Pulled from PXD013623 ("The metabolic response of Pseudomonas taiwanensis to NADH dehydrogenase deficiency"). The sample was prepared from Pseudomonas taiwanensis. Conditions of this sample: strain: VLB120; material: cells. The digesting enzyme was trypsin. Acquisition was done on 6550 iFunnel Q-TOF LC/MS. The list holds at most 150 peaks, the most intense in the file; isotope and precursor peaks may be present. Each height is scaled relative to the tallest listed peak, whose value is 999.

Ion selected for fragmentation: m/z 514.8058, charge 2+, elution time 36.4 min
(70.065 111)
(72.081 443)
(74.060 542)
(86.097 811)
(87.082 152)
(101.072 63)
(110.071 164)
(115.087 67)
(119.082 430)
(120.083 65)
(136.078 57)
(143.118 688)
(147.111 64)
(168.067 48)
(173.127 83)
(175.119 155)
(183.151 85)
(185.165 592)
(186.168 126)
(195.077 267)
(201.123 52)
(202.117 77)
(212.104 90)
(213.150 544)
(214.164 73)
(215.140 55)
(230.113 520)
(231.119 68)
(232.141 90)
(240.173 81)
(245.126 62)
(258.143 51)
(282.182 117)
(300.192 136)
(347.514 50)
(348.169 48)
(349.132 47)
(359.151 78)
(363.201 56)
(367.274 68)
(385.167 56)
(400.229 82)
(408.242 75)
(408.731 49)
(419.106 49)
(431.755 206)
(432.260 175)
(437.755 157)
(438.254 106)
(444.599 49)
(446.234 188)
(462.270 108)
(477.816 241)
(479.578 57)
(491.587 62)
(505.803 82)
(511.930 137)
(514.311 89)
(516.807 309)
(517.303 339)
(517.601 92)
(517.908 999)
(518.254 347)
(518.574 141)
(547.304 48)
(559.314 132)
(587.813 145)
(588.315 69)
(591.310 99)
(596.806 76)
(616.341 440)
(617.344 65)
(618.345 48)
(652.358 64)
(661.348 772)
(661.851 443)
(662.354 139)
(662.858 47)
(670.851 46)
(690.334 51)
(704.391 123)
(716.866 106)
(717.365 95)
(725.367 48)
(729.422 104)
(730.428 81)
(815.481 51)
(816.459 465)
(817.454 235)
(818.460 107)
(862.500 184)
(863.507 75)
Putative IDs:
#1 VLSLGLVDGR (0.99)
Modifications: none; Calculated monoisotopic mass: 1027.6026 Da; Intensity explained: 26%; Bonds covered: 7 of 9; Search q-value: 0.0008; From protein: 5-methyltetrahydropteroyltriglutamate--homocysteine methyltransferase (ICN73_10640, A0A7L9GLV4); Measured neutral mass: 1027.597 Da
Peak labels:
mz,ion
175.119,y1
232.141,y2
446.234,y4
559.314,y5
616.341,y6
729.422,y7
816.459,y8
408.731,y8²⁺
300.192,b3
282.182,b3-H2O
185.165,a2
505.803,prec-H2O²⁺
258.143,int. SLG
72.081,imm(V)
86.097,imm(L/I)
186.168,a2 13C
617.344,y6 13C
618.345,y6 13C2
730.428,y7 13C